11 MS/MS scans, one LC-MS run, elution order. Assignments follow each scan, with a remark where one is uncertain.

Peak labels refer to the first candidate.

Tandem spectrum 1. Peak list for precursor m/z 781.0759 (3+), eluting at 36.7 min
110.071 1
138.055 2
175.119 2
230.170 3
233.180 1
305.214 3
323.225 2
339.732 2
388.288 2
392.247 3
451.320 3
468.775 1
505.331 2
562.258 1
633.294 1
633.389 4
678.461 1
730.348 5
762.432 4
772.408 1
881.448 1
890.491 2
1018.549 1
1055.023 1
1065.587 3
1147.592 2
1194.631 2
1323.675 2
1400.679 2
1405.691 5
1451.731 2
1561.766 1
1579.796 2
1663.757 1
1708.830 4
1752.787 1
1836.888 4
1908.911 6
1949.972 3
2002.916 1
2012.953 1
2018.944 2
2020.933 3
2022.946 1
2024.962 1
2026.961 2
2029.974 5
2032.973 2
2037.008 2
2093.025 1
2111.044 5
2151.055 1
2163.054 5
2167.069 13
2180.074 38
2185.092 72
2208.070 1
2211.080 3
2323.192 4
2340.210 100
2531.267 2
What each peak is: 451.320: y1, 678.461: y3, 339.732: y3^2, 468.775: y5^2, 1065.587: y6, 1194.631: y7, 1323.675: y8, 1451.731: y9, 1579.796: y10, 1708.830: y11, 1836.888: y12, 1949.972: y13, 392.247: b1, 505.331: b2, 633.389: b3, 762.432: b4, 890.491: b5, 1018.549: b6, 1147.592: b7, 1663.757: b11, 1561.766: y10-H2O, 305.214: tag ion
Possible peptides:
  (tmtpro)-SLQEQQEEEEEARK(tmtpro) - 99%
PTMs: a TMTpro tag on the N-terminus and a TMTpro tag on K14 | Elemental formula: C85[13C]14H163N23[15N]4O37 | Intensity explained: 15% | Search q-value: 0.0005 | Observed mass: 2340.206 Da | Stretches of unproven order: A12-R13

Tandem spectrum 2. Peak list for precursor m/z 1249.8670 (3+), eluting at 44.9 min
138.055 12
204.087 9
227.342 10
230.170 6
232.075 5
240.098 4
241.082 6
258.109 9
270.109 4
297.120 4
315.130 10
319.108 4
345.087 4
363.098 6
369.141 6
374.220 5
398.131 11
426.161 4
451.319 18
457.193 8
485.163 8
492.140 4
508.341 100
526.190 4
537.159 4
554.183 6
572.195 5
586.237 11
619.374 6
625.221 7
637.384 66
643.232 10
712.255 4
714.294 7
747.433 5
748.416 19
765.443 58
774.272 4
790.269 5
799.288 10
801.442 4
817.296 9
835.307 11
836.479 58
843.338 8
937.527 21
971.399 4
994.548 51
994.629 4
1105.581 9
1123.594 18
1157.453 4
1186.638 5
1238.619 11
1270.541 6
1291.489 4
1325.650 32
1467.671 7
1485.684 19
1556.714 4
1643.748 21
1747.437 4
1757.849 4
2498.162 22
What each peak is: 451.319: y1, 508.341: y2, 637.384: y3, 765.443: y4, 836.479: y5, 937.527: y6, 994.548: y7, 1123.594: y8, 1238.619: y9, 1325.650: y10, 1485.684: y11, 1556.714: y12, 1643.748: y13, 835.307: b10, 1291.489: b14, 619.374: y3-H2O, 747.433: y4-H2O, 748.416: y4-NH3, 374.220: y4-H2O^2, 1105.581: y8-H2O, 1467.671: y11-H2O, 398.131: b5-H2O, 485.163: b6-H2O, 572.195: b7-H2O, 643.232: b8-H2O, 817.296: b10-H2O, 232.075: int. AC(cam), 240.098: int. EQ-H2O, 258.109: int. EQ, 297.120: int. EQG-H2O, 315.130: int. EQG, 319.108: int. SAC(cam), 345.087: int. C(cam)SD-H2O, 363.098: int. C(cam)SD, 457.193: int. PTEE, 492.140: int. C(cam)SDE, 586.237: int. PTEEE, 714.294: int. PTEEEQ
Possible peptides:
  EGGGDSSASSPTEEEQEQGEISAC(cam)SDEGTAQEGK(tmtpro) - 90%
PTMs: carbamidomethylation on C24 and a TMTpro tag on K34 | Elemental formula: C140[13C]7H232N40[15N]2O70S | Intensity explained: 80% | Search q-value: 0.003 | Observed mass: 3746.579 Da | Stretches of unproven order: E1-S10, P11-E14, E15-I21

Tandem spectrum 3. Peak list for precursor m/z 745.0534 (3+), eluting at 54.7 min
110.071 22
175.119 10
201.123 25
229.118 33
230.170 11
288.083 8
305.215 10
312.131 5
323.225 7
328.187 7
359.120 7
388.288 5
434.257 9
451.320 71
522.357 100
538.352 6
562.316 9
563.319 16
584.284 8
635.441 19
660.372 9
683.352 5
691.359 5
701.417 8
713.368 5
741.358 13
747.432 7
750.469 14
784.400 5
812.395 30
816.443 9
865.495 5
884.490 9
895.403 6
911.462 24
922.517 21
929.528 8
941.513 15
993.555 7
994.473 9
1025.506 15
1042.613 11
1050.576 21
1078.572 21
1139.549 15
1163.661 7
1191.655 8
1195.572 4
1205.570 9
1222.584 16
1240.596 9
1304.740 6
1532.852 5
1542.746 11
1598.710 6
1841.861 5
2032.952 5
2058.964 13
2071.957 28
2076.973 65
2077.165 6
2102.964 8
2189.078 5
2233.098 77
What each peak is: 451.320: y1, 522.357: y2, 635.441: y3, 750.469: y4, 865.495: y5, 922.517: y6, 993.555: y7, 229.118: b2, 328.187: b3, 741.358: b6, 812.395: b7, 911.462: b8, 1025.506: b9, 1139.549: b10, 1240.596: b11, 1598.710: b15, 1222.584: b11-H2O, 201.123: a2, 784.400: a7, 288.083: int. GDD, 359.120: int. AGDD, 110.071: H immonium, 305.215: tag ion
Possible peptides:
  VEVFEHAVNNTAGDDLAK(tmtpro) - 99%
PTMs: a TMTpro tag on K18 | Elemental formula: C91[13C]7H154N24[15N]2O33 | Intensity explained: 49% | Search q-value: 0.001 | Observed mass: 2232.138 Da | Stretches of unproven order: V1-E2, F4-H6

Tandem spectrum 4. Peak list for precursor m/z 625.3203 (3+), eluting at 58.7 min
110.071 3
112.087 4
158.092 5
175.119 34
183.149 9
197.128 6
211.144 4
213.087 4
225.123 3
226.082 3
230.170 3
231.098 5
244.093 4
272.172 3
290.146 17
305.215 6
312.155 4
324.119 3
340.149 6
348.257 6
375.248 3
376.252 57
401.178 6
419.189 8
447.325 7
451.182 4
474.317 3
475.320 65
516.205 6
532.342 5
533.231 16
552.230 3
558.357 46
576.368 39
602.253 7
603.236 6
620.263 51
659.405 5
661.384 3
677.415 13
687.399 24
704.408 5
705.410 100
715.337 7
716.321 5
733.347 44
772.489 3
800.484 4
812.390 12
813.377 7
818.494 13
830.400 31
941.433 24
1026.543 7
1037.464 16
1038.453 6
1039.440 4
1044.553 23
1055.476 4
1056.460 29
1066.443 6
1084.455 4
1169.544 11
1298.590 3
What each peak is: 175.119: y1, 290.146: y2, 419.189: y3, 533.231: y4, 620.263: y5, 733.347: y6, 830.400: y7, 1056.460: y9, 1169.544: y10, 1298.590: y11, 376.252: b1, 475.320: b2, 576.368: b3, 705.410: b4, 818.494: b5, 1044.553: b7, 158.092: y1-NH3, 401.178: y3-H2O, 516.205: y4-NH3, 602.253: y5-H2O, 603.236: y5-NH3, 715.337: y6-H2O, 716.321: y6-NH3, 812.390: y7-H2O, 813.377: y7-NH3, 941.433: y8-H2O, 1038.453: y9-H2O, 1039.440: y9-NH3, 558.357: b3-H2O, 687.399: b4-H2O, 800.484: b5-H2O, 1026.543: b7-H2O, 348.257: a1, 447.325: a2, 677.415: a4, 183.149: int. PL-CO, 211.144: int. PL, 213.087: int. TE-H2O, 226.082: int. NE-H2O, 231.098: int. TE, 244.093: int. NE, 324.119: int. N(-nh3)EP, 340.149: int. ELN(-nh3), 112.087: R-NH3 immonium, 305.215: tag ion
Possible peptides:
  (tmtpro)-AVTELN(-nh3)EPLSNEDR - 75%
  other - 25%
Observed mass: 1872.939 Da

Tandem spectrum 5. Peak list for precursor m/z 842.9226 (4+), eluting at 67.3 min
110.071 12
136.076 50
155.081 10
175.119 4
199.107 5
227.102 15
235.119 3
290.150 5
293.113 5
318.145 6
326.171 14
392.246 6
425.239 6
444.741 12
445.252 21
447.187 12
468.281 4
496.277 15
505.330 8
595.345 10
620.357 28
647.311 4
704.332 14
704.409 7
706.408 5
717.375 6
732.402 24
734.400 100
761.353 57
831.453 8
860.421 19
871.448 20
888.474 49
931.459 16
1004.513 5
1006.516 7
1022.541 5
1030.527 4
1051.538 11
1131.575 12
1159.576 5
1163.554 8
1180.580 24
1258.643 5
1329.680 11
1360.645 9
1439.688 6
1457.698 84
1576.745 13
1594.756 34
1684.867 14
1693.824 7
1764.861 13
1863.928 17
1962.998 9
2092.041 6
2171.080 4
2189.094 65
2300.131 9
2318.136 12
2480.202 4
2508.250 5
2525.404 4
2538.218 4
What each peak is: 175.119: y1, 445.252: y4, 647.311: y6, 704.332: y7, 761.353: y8, 860.421: y9, 931.459: y10, 1030.527: y11, 1131.575: y12, 1360.645: y15, 1457.698: y16, 1594.756: y17, 1693.824: y18, 1764.861: y19, 1863.928: y20, 1962.998: y21, 2092.041: y22, 2189.094: y23, 2318.136: y24, 1159.576: y24^2, 2538.218: y26, 392.246: b1, 505.330: b2, 620.357: b3, 734.400: b4, 831.453: b5, 888.474: b6, 1051.538: b7, 1180.580: b8, 1439.688: y16-H2O, 1576.745: y17-H2O, 2171.080: y23-H2O, 2300.131: y24-H2O, 717.375: b4-NH3, 871.448: b6-NH3, 1163.554: b8-NH3, 706.408: a4, 155.081: int. PG, 199.107: int. EP-CO, 227.102: int. EP, 235.119: int. HP, 293.113: int. YE, 318.145: int. PGY, 326.171: int. PEV, 425.239: int. PEVV, 447.187: int. PGYE, 496.277: int. PEVVA, 595.345: int. PEVVAV, 110.071: H immonium, 136.076: Y immonium
Possible peptides:
  (tmtpro)-SIDNPGYEPEVVAVHPGGDTVAVGGSDGNVR - 99%
PTMs: a TMTpro tag on the N-terminus | Elemental formula: C138[13C]7H227N39[15N]2O51 | Intensity explained: 89% | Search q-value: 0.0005 | Observed mass: 3367.661 Da | Stretches of unproven order: G17-D19, S26-D27, G28-V30

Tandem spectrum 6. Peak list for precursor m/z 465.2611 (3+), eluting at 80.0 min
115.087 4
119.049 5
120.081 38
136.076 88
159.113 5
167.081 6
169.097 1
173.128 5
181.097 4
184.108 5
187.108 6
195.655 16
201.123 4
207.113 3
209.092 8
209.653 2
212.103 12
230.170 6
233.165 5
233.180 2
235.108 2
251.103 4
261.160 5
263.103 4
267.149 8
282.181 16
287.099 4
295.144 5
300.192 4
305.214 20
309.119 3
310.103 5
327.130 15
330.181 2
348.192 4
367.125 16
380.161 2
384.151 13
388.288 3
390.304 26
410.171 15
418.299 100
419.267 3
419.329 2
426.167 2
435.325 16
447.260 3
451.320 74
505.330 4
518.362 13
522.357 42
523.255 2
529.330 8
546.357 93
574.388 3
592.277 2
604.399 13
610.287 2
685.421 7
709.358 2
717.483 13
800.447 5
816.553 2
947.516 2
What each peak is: 451.320: y1, 522.357: y2, 685.421: y3, 800.447: y4, 947.516: y5, 187.108: b2, 300.192: b3, 447.260: b4, 709.358: b6, 505.330: y2-NH3, 169.097: b2-H2O, 282.181: b3-H2O, 159.113: a2, 419.267: a4, 330.181: int. SIF-H2O, 348.192: int. SIF, 410.171: int. FFD, 426.167: int. FDY, 523.255: int. IFFD, 120.081: F immonium, 136.076: Y immonium, 305.214: tag ion
Possible peptides:
  VSIFFDYAK(tmtpro) - 99%
PTMs: a TMTpro tag on K9 | Elemental formula: C62[13C]7H101N11[15N]2O17 | Intensity explained: 42% | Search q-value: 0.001 | Observed mass: 1392.761 Da | Stretches of unproven order: V1-S2

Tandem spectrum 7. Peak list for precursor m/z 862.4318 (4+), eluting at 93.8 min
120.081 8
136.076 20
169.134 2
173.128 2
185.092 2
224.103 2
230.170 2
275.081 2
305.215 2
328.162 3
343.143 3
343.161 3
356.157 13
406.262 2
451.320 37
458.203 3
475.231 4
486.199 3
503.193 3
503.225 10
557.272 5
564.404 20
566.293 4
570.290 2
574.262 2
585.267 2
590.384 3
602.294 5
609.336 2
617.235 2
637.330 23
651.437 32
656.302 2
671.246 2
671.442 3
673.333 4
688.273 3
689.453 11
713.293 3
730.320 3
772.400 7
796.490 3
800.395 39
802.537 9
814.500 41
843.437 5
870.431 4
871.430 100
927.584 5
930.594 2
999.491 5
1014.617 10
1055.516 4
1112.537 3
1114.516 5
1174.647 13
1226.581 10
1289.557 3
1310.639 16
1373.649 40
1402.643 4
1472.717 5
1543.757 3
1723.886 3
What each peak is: 451.320: y1, 564.404: y2, 651.437: y3, 814.500: y4, 927.584: y5, 1014.617: y6, 1174.647: y7, 406.262: b1, 566.293: b2, 637.330: b3, 800.395: b4, 871.430: b5, 1055.516: b7, 1112.537: b8, 1226.581: b9, 1373.649: b10, 1472.717: b11, 1543.757: b12, 796.490: y4-H2O, 609.336: a3, 772.400: a4, 843.437: a5, 185.092: int. PS, 275.081: int. C(cam)GG, 343.161: int. LDN, 356.157: int. PSGN, 503.193: int. DNIC(cam), 503.225: int. PSGNF, 602.294: int. PSGNFV, 120.081: F immonium, 136.076: Y immonium, 305.215: tag ion
Possible peptides:
  (tmtpro)-TC(cam)AYAPSGNFVAC(cam)GGLDNIC(cam)SIYSLK(tmtpro) - 99%
PTMs: a TMTpro tag on the N-terminus, carbamidomethylation on C2, carbamidomethylation on C13, carbamidomethylation on C20 and a TMTpro tag on K26 | Elemental formula: C138[13C]14H238N34[15N]4O46S3 | Intensity explained: 80% | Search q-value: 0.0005 | Observed mass: 3445.698 Da | Stretches of unproven order: P6-S7, C13-I19

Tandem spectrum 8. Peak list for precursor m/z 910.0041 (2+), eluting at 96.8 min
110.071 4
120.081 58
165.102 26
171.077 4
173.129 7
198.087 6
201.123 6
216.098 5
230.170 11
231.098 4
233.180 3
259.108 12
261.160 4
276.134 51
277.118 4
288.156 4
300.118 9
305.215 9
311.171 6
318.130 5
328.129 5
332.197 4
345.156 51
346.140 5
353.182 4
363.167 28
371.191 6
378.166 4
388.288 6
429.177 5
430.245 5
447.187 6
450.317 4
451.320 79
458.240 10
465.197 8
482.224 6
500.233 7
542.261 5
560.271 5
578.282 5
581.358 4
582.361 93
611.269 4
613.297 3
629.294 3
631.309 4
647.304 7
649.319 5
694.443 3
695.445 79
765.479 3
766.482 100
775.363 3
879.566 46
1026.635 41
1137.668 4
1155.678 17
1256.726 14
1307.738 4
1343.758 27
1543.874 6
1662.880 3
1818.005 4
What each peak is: 451.320: y1, 582.361: y2, 695.445: y3, 766.482: y4, 879.566: y5, 1026.635: y6, 1155.678: y7, 1256.726: y8, 1343.758: y9, 1543.874: y11, 276.134: b2, 363.167: b3, 1137.668: y7-H2O, 259.108: b2-NH3, 345.156: b3-H2O, 346.140: b3-NH3, 458.240: b4-H2O, 647.304: b6-NH3, 775.363: b7-H2O, 173.129: int. SI-CO, 198.087: int. QS-H2O, 201.123: int. SI, 216.098: int. QS, 231.098: int. TE, 261.160: int. FL, 277.118: int. EF, 288.156: int. SIS, 300.118: int. STE-H2O, 318.130: int. STE, 332.197: int. FLA, 378.166: int. TEF, 465.197: int. STEF, 120.081: F immonium, 305.215: tag ion
Possible peptides:
  FQSISTEFLALMK(tmtpro) - 99%
PTMs: a TMTpro tag on K13 | Elemental formula: C78[13C]7H136N16[15N]2O23S | Intensity explained: 83% | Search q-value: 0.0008 | Observed mass: 1817.994 Da | Stretches of unproven order: F1-Q2

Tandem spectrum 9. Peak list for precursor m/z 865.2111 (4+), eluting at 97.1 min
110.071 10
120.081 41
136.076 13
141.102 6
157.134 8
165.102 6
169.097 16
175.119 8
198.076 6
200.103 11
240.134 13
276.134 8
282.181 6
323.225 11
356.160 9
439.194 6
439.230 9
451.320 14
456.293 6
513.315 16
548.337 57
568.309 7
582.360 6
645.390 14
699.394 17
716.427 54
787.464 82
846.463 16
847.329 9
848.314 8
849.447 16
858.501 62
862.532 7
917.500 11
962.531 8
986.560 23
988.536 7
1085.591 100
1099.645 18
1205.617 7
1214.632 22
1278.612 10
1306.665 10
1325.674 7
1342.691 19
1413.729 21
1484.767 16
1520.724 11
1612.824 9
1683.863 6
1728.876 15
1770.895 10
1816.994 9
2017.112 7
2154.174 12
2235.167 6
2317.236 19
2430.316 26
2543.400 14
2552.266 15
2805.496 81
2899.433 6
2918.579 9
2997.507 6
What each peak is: 175.119: y1, 456.293: y4, 513.315: y5, 699.394: y6, 846.463: y7, 917.500: y8, 988.536: y9, 1085.591: y10, 1214.632: y11, 1342.691: y12, 1413.729: y13, 1484.767: y14, 1612.824: y15, 1683.863: y16, 1770.895: y17, 548.337: b3, 645.390: b4, 716.427: b5, 787.464: b6, 858.501: b7, 986.560: b8, 1099.645: b9, 1325.674: y12-NH3, 141.102: int. PA-CO, 169.097: int. PA, 200.103: int. AQ, 240.134: int. PAA, 282.181: int. PAL, 439.230: int. PAAAQ, 568.309: int. PALSAQ, 120.081: F immonium, 136.076: Y immonium
Possible peptides:
  (tmtpro)-GSVPAAAQLGSYPALSAQAAQEPAAFWGPLAR - 99%
PTMs: a TMTpro tag on the N-terminus | Elemental formula: C151[13C]7H242N40[15N]2O45 | Intensity explained: 65% | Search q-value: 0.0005 | Observed mass: 3456.815 Da | Stretches of unproven order: G1-V3, G10-L15, P29-A31

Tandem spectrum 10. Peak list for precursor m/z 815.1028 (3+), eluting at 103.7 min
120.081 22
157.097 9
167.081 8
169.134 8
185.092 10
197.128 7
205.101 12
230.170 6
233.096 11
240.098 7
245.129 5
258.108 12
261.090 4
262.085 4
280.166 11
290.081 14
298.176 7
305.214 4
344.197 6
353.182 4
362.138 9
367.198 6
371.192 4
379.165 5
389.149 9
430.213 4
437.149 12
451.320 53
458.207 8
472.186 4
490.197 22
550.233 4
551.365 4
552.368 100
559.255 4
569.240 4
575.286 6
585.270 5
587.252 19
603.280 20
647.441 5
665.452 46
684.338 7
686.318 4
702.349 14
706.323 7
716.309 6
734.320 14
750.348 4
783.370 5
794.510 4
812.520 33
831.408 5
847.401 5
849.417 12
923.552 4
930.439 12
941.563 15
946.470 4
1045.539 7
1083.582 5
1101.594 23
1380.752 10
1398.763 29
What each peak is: 451.320: y1, 552.368: y2, 665.452: y3, 812.520: y4, 941.563: y5, 1101.594: y6, 1398.763: y9, 233.096: b2, 362.138: b3, 490.197: b4, 603.280: b5, 702.349: b6, 849.417: b7, 946.470: b8, 1045.539: b9, 647.441: y3-H2O, 794.510: y4-H2O, 923.552: y5-H2O, 1083.582: y6-H2O, 1380.752: y9-H2O, 472.186: b4-H2O, 585.270: b5-H2O, 684.338: b6-H2O, 831.408: b7-H2O, 205.101: a2, 575.286: a5, 157.097: int. PS-CO, 167.081: int. PS-H2O, 169.134: int. PV-CO, 185.092: int. PS, 197.128: int. PV, 240.098: int. EQ-H2O, 245.129: int. FP, 258.108: int. EQ, 261.090: int. ME, 262.085: int. C(cam)E-CO, 280.166: int. PSI-H2O, 290.081: int. C(cam)E, 298.176: int. PSI, 344.197: int. VFP, 353.182: int. EQI-H2O, 371.192: int. EQI, 389.149: int. MEQ, 437.149: int. C(cam)EF, 458.207: int. PSIC(cam), 550.233: int. IC(cam)EF, 587.252: int. PSIC(cam)E, 734.320: int. PSIC(cam)EF, 120.081: F immonium, 305.214: tag ion
Possible peptides:
  TMEQIVFPVPSIC(cam)EFLTK(tmtpro) - 99%
PTMs: carbamidomethylation on C13 and a TMTpro tag on K18 | Elemental formula: C106[13C]7H180N22[15N]2O31S2 | Intensity explained: 90% | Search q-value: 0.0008 | Observed mass: 2442.287 Da | Stretches of unproven order: T1-M2, P10-I12

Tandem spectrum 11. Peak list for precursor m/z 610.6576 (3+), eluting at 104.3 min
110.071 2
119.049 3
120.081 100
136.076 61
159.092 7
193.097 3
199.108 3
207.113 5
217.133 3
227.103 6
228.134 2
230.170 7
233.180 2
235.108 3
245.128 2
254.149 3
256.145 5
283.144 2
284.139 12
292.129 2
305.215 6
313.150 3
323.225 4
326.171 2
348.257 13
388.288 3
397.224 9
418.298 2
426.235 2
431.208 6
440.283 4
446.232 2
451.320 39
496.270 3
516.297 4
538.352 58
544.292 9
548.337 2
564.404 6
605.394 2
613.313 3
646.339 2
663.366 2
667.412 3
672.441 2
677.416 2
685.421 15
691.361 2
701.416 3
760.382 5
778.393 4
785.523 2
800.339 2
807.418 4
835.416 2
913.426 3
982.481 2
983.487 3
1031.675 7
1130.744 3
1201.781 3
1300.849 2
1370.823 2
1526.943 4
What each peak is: 451.320: y1, 538.352: y2, 685.421: y3, 245.128: b2, 431.208: b3, 544.292: b4, 691.361: b5, 778.393: b6, 982.481: b8, 667.412: y3-H2O, 760.382: b6-H2O, 217.133: a2, 516.297: a4, 663.366: a5, 207.113: int. FS-CO, 235.108: int. FS, 256.145: int. PW-CO, 284.139: int. PW, 292.129: int. SFG, 397.224: int. PWL, 120.081: F immonium, 136.076: Y immonium, 159.092: W immonium, 305.215: tag ion
Possible peptides:
  FPWLFSFGYFSK(tmtpro) - 99%
PTMs: a TMTpro tag on K12 | Elemental formula: C89[13C]7H125N15[15N]2O19 | Intensity explained: 74% | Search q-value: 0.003 | Observed mass: 1828.951 Da | Stretches of unproven order: F1-P2, F7-G8

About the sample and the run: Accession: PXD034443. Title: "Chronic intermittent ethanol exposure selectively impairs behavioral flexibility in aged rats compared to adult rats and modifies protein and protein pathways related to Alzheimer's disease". The sample under study is from Rattus norvegicus. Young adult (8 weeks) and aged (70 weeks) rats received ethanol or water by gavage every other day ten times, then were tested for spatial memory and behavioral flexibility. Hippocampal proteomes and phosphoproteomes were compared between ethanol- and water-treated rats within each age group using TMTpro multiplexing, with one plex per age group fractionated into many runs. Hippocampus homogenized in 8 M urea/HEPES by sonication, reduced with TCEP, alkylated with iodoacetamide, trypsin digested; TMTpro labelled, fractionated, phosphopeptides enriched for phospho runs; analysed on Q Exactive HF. Conditions of this sample: material: hippocampus; time: young adult (8 weeks old at start); tmt mix: ethanol gavage and water gavage rats; fraction: 10. Digest: trypsin. These spectra were measured on Q Exactive HF.